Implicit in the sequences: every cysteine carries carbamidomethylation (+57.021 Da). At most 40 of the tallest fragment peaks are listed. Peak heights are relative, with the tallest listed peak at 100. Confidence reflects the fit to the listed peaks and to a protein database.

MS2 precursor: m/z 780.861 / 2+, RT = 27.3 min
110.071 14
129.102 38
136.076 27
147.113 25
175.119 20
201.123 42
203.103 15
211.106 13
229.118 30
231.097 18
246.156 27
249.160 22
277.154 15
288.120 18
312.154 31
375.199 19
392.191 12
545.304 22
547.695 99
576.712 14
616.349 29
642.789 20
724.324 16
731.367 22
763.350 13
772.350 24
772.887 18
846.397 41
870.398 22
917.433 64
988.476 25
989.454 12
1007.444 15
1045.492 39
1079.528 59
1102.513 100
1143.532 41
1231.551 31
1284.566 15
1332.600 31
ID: none found

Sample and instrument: Proteins were digested with trypsin.